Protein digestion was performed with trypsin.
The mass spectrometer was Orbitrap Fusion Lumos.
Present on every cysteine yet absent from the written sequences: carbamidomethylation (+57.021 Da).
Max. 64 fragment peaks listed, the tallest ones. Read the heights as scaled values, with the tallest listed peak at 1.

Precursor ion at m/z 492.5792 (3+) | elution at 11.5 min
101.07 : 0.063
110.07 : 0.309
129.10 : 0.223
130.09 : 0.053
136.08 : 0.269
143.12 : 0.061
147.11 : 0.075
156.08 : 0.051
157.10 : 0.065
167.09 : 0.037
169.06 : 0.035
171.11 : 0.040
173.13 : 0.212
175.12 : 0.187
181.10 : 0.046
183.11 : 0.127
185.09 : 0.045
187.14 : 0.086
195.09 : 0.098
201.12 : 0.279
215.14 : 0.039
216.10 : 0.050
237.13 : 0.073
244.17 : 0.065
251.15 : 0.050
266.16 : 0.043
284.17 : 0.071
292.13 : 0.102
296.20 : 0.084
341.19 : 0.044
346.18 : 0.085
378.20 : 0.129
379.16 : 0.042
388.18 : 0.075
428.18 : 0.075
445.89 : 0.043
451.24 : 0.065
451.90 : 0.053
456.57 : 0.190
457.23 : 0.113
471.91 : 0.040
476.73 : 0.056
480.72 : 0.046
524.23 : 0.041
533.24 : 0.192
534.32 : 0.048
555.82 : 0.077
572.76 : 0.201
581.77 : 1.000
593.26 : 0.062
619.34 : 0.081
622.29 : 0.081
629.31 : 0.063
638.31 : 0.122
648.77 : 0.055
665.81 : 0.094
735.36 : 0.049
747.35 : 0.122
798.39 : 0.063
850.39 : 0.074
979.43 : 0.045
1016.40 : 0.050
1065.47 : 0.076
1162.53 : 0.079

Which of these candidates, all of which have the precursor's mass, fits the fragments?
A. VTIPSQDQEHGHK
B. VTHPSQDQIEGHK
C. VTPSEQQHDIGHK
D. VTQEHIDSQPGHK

A fits best.

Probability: 99%
Fragment annotation:
101.07: Q immonium
110.07: H immonium
129.10: y1-H2O
130.09: y1-NH3
147.11: y1
157.10: PS-CO internal
167.09: HG-CO internal
173.13: a2
183.11: b2-H2O
185.09: PS internal
187.14: TI-CO internal
195.09: HG internal
201.12: b2
215.14: TI internal
216.10: SQ internal
266.16: y2-H2O
284.17: y2
296.20: b3-H2O
341.19: y3
388.18: y10^3
428.18: PSQD internal
480.72: y8-H2O^2
524.23: y9-H2O^2
533.24: y9^2
572.76: y10-H2O^2
581.77: y10^2
629.31: y11-H2O^2
638.31: y11^2
735.36: y6
850.39: y7
1065.47: y9
1162.53: y10